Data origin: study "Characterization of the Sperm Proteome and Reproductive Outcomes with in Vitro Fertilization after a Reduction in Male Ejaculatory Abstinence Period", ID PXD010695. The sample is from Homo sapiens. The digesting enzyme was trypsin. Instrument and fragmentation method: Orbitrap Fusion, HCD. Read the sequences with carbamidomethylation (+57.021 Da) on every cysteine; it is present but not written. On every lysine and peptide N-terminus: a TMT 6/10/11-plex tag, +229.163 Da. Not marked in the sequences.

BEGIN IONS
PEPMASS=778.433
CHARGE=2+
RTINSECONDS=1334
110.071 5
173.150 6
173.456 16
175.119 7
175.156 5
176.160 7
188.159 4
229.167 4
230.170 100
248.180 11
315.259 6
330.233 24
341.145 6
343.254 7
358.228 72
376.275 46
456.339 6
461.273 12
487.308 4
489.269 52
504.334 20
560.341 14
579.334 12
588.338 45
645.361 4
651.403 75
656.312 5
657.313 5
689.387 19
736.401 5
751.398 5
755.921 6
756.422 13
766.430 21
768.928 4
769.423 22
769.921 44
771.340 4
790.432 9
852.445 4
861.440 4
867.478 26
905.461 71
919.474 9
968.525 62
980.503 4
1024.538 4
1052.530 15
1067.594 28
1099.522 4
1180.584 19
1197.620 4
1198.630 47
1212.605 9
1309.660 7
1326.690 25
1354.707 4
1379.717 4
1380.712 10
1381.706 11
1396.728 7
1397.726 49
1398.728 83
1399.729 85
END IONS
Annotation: {"230.17": "intact tag", "330.23": "a1", "358.23": "b1", "376.28": "y1", "769.42": "precursor-H2O++", "769.92": "precursor-NH3++", "1180.58": "b8", "1198.63": "y8"}
Candidate sequences: {"QICYLGESK": "uncertain, 40%", "something else": "uncertain, 60%"}
Measured neutral mass: 1554.851 Da